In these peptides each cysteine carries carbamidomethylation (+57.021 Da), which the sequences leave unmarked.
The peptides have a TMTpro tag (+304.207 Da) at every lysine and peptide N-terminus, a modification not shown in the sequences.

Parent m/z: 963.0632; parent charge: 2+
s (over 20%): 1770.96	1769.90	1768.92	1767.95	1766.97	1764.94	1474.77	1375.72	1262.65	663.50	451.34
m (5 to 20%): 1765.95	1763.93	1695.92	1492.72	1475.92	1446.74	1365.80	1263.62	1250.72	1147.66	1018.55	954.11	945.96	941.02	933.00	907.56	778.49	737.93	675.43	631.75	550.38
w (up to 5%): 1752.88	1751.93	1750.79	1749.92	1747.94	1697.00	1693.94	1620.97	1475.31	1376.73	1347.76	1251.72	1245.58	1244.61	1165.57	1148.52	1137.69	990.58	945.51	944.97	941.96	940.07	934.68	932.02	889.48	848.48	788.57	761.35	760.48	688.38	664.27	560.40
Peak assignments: 451.34: y1 +K, 550.38: y2 +V, 663.50: y3 +L, 778.49: y4 +D, 907.56: y5 +E, 1137.69: y7 +TE, 1250.72: y8 +L, 1365.80: y9 +D, 560.40: b2 +VR, 675.43: b3 +D, 788.57: b4 +L, 1018.55: b6 +TE, 1147.66: b7 +E, 1262.65: b8 +D, 1375.72: b9 +L, 688.38: b9++, 1474.77: b10 +V, 737.93: b10++, 1244.61: b8-H2O, 1245.58: b8-NH3, 990.58: a6, 1446.74: a10, 954.11: parent-H2O++, 1148.52: b7 13C, 1251.72: y8 13C, 1263.62: b8 13C, 1376.73: b9 13C
Best candidate: VRDLTEEDLVK
Reliability: 99%
Formula: C72[13C]14H147N17[15N]4O27; Precursor error: -0.4 ppm; Bonds covered: 8 of 10; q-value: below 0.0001; Source protein: Small ribosomal subunit protein uS13 (rpsM, A0A291QE42); Residues: 45-55; Taxon: Streptomyces formicae; Precursor neutral mass: 1924.112 Da; Residues whose order the peaks leave open: V1-R2, T5-E6

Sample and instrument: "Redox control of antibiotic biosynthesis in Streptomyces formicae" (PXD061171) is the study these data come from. The biological source of the sample is Streptomyces formicae. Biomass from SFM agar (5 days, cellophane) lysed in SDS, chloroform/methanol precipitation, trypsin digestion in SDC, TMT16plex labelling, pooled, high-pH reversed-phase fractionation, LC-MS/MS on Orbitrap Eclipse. Conditions of this sample: material: whole-cell biomass; medium: SFM agar; time: 5 days growth. Protein cleavage by trypsin. The instrument in this experiment was Orbitrap Eclipse; ions were fragmented by CID. Low-resolution MS/MS; allow 0.5 m/z on fragment masses.